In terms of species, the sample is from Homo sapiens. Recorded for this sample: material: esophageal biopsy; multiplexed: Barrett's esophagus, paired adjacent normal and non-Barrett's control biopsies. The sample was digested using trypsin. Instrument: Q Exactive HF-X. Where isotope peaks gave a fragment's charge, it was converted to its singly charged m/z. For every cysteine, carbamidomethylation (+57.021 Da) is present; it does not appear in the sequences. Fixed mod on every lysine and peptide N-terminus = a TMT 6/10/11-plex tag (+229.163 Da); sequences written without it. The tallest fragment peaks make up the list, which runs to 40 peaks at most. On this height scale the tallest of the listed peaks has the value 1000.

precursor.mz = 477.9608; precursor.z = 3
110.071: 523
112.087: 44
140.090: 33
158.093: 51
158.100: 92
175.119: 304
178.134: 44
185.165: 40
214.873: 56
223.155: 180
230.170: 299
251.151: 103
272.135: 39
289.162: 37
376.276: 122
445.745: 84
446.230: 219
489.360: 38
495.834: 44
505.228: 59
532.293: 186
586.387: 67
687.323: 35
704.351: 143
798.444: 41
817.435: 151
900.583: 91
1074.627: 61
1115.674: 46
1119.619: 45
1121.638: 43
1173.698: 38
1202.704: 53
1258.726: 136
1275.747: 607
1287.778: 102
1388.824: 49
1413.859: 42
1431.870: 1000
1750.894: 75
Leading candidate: STNPSLAKR [0.60]; else something unlisted [0.40]
Explained peaks:
y1: 175.12
y6: 900.58
y8: 1115.67
b3: 532.29
y1-NH3: 158.09
y3-NH3: 586.39
prec: 1431.87
immonium R-NH3: 112.09
whole tag: 230.17